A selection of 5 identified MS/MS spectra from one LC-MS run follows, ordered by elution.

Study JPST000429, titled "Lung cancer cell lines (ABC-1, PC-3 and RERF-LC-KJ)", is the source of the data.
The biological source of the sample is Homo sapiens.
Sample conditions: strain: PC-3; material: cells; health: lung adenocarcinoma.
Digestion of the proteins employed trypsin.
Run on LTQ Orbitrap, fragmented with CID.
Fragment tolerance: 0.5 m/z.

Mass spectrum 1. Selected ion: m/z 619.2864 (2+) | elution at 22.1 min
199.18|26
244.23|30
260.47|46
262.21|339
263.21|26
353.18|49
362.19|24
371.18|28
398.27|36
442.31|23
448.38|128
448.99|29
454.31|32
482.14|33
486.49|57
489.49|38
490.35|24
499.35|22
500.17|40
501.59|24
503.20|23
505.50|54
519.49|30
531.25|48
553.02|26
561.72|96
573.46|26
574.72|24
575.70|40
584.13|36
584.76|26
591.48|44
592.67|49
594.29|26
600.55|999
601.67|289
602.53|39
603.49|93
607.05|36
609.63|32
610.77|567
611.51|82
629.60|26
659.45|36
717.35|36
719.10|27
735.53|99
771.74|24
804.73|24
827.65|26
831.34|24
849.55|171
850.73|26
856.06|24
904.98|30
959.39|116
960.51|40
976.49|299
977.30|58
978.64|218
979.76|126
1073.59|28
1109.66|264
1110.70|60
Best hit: KMENC[+71.0371]LGESR - 0.90
Observed mass: 1236.558 Da
Fragment annotation: 610.77 is prec-H2O^2, 262.21 is y2, 976.49 is b8, 1109.66 is y9, 978.64 is y8, 849.55 is y7, 448.38 is y4, 979.76 is y8 isotope, 735.53 is y6, 1110.70 is y9 isotope, 977.30 is b8 isotope, 486.49 is b4-NH3, 659.45 is b5-H2O, 244.23 is y2-H2O, 850.73 is y7 isotope

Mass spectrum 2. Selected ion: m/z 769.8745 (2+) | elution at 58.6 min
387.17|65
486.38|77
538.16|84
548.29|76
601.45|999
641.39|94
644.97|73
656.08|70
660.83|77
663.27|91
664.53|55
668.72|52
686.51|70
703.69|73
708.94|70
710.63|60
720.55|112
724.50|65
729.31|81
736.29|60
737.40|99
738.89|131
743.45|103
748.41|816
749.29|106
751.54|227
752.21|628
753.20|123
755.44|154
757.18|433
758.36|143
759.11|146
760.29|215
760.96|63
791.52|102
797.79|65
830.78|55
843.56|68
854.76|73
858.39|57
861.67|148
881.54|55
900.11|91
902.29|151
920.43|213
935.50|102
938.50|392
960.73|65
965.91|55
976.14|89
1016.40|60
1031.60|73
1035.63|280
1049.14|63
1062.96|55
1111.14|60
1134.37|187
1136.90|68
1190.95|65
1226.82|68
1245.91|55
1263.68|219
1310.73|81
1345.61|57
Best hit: VDSTTC[+71.0371]LFPVEEK - 0.90
Observed mass: 1537.734 Da
Fragment annotation: 601.45 is y5, 748.41 is y6, 938.50 is b8, 1035.63 is y8 or b9, 1263.68 is b11, 920.43 is b8-H2O, 861.67 is y7, 720.55 is y12^2, 749.29 is y6 isotope, 791.52 is b7, 663.27 is y11^2, 843.56 is y7-H2O, 760.96 is prec-H2O^2

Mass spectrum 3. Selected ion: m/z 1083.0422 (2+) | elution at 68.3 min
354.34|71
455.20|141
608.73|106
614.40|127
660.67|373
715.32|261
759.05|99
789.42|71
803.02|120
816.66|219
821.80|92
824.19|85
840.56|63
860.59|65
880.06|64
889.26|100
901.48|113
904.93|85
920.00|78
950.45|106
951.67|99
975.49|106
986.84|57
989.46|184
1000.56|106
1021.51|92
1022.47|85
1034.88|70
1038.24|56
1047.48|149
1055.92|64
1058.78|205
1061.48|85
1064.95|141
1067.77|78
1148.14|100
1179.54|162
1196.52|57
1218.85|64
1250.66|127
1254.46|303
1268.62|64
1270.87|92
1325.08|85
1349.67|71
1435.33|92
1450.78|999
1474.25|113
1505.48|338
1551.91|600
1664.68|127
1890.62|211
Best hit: [+42.0106]-SEEIITPVYC[+71.0371]TGVSAQVQK - 0.90
Observed mass: 2164.070 Da
Fragment annotation: 1450.78 is y13, 1551.91 is y14, 660.67 is y6, 1505.48 is b13, 1254.46 is y11, 715.32 is b6, 816.66 is y8, 1664.68 is y15, 614.40 is b5, 824.19 is y15-H2O^2, 1349.67 is b11

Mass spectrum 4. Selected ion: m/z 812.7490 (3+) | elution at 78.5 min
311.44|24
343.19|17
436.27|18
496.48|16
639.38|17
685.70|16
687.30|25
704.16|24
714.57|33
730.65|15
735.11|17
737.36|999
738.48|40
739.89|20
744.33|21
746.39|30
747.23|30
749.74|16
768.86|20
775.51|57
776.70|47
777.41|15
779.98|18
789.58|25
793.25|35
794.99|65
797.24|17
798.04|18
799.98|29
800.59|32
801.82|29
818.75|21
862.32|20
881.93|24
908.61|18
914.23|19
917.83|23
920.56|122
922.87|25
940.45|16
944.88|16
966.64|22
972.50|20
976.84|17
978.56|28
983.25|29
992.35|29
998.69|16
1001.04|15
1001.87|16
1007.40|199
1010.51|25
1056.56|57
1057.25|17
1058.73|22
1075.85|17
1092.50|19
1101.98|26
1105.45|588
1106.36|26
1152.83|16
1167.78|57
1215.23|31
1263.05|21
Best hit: INPVC[+71.0371]PADLVIDHSIQVDFNR - 0.85
Observed mass: 2435.225 Da
Fragment annotation: 737.36 is y19^3, 1105.45 is y19^2, 1007.40 is y17^2, 1056.56 is y18^2, 978.56 is y8

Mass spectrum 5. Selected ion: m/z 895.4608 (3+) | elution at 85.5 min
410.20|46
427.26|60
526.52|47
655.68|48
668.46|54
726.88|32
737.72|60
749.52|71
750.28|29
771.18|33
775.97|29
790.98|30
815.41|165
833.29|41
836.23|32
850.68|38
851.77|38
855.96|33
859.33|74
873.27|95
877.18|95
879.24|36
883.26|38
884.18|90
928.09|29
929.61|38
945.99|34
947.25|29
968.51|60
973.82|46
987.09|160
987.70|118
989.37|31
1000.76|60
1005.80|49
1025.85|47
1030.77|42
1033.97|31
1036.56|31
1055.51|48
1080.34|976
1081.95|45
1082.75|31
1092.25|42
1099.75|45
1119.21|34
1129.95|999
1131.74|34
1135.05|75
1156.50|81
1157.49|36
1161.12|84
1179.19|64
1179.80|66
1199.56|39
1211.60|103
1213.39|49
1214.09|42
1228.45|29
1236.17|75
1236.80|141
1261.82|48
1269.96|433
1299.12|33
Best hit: VNNVVWDLDRPLEEDC[+71.0371]TLELLK - 0.90
Observed mass: 2683.361 Da
Fragment annotation: 1129.95 is y18^2, 1080.34 is y17^2, 1269.96 is b21^2, 815.41 is y13^2, 987.09 is y16^2, 1211.60 is b10, 873.27 is y14^2, 1156.50 is b19^2, 1179.19 is y19^2, 737.72 is y12^2, 427.26 is b4, 1213.39 is b20^2, 1055.51 is b9, 526.52 is b5, 1092.25 is b18^2, 929.61 is y15^2